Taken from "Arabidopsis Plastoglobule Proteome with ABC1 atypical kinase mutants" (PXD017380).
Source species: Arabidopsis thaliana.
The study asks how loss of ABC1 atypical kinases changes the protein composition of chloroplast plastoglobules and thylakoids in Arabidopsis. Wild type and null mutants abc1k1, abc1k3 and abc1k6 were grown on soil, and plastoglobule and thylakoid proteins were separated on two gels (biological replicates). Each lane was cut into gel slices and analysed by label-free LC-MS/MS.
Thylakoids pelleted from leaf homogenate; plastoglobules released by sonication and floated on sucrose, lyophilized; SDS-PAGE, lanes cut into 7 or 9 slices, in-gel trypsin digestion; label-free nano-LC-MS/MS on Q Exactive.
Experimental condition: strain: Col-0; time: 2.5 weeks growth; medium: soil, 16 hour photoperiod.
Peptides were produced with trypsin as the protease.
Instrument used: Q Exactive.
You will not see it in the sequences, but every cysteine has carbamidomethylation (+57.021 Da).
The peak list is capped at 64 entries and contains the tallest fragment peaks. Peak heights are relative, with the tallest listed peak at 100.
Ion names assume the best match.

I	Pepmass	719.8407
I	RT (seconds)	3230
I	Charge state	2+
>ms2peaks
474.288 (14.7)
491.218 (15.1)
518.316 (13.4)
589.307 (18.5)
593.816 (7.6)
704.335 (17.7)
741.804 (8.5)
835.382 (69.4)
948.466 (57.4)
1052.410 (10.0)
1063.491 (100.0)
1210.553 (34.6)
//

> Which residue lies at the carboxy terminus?
R = arginine.

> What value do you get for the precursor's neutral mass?
The value is 1437.667 Da, the product of (m/z − 1.00728) and 2.

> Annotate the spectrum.
1063.491 = y8, 835.382 = y6, 948.466 = y7, 1210.553 = y9, 589.307 = y4, 704.335 = y5, 491.218 = b4, 474.288 = y3

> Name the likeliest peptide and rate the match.
DLFDIMDDWLR
Probability correct: 99%

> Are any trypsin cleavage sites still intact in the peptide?
No.

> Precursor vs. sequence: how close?
The mass error is +4.9 ppm, as the calculated m/z is 719.8372.

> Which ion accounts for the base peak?
Peak at m/z 1063.491, assigned y8: the last 8 residues (DIMDDWLR), charge 1+.

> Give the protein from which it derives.
Photosystem II D2 protein (psbD, P56761), residues 14 to 24.